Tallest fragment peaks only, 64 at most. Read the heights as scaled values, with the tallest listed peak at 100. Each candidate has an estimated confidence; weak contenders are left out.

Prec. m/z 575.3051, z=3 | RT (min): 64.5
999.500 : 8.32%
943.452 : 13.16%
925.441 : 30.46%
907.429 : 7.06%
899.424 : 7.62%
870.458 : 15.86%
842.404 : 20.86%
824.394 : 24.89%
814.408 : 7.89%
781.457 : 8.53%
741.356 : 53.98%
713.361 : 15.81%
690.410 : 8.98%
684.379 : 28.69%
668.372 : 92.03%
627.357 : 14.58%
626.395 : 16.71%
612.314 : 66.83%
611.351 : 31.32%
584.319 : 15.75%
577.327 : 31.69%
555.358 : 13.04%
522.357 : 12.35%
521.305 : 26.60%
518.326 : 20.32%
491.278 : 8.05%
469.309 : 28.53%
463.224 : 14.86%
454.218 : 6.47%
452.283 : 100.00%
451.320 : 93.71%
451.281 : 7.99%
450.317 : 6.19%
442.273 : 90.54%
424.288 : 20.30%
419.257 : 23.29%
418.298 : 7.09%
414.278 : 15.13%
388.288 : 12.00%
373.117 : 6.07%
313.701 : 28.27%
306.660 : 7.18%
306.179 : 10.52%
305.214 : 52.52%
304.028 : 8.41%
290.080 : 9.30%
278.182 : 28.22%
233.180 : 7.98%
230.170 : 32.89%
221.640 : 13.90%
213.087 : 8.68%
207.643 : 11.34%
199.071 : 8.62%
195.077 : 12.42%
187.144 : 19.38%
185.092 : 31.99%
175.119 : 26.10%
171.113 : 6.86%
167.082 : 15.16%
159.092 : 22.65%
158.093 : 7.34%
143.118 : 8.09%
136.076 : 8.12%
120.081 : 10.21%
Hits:
1. [+304.2071]-FC[+57.0215]ETTIGC[+57.0215]K[+304.2071]: 99%
Chemical formula: C62[13C]14H124N14[15N]4O22S2; Cleavages seen: 8 of 8; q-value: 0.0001; From protein: Glycerol-3-phosphate dehydrogenase [NAD(+)], cytoplasmic (Gpd1, O35077); Protein positions: 161-169; Measured neutral mass: 1722.893 Da; Stretches of unproven order: none
Identified fragments:
y_1	451.320
y_2	611.351
y_2²⁺	306.179
y_3	668.372
y_4	781.457
b_1	452.283
b_2	612.314
b_3	741.356
b_4	842.404
b_5	943.452
b_4-H2O	824.394
b_5-H2O	925.441
a_1	424.288
a_2	584.319
a_3	713.361
a_4	814.408
internal-IG-CO	143.118
internal-IG	171.113
internal-C[+57.0215]E	290.080
imm. F	120.081
intact tag	305.214

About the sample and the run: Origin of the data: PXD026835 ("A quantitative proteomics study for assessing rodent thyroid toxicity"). The sample was obtained from Rattus norvegicus. Conditions of this sample: strain: Wistar (RjHan:WI), male; material: liver; fraction: 2. The protein sample was treated with trypsin for digestion. Precursors were fragmented using HCD; instrument: Q Exactive HF.